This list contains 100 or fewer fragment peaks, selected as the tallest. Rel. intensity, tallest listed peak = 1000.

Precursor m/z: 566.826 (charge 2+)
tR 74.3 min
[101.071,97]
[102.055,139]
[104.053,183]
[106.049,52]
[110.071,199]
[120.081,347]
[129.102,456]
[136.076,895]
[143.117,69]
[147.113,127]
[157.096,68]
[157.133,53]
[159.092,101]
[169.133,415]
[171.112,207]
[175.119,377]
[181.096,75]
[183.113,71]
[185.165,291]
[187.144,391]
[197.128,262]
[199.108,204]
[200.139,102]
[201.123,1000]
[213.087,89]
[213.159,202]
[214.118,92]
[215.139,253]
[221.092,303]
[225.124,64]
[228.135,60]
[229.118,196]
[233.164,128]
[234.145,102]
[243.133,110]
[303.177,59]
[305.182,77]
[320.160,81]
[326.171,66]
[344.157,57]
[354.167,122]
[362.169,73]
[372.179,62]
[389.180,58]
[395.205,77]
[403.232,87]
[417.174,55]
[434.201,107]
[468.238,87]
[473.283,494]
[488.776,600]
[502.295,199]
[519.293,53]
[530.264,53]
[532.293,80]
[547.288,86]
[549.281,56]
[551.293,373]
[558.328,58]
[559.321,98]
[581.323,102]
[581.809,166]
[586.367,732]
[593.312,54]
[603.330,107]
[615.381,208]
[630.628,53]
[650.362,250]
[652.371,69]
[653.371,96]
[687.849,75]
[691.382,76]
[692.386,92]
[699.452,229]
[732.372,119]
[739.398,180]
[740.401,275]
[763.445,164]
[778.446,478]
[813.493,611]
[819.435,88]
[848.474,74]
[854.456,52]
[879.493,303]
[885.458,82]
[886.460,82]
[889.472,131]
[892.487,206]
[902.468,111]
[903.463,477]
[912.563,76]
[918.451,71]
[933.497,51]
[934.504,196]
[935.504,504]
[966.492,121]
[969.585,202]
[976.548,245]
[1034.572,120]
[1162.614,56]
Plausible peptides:
1. YGVNILGIQR (0.99)
Mods: none | Formula: C51H85N15O14 | Calculated monoisotopic mass: 1131.6400 Da | Explained intensity: 25% | Bonds covered: 8 of 9 | Neutral mass: 1131.637 Da | Order not shown by the fragments: G7-I8
Ions assigned:
y1: 175.119
y2: 303.177
y4: 473.283
y5: 586.367
y6: 699.452
y7: 813.493
y8: 912.563
y9: 969.585
b2: 221.092
b3: 320.160
b4: 434.201
b5: 547.288
b4-NH3: 417.174
b5-NH3: 530.264
a5: 519.293
Imm-Q: 101.071
Imm-Y: 136.076

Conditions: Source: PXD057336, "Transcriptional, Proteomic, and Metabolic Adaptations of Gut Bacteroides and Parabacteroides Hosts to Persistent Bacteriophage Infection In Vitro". Protein cleavage by trypsin. The fragmentation method was HCD, and the measurements were made on Orbitrap Exploris 480.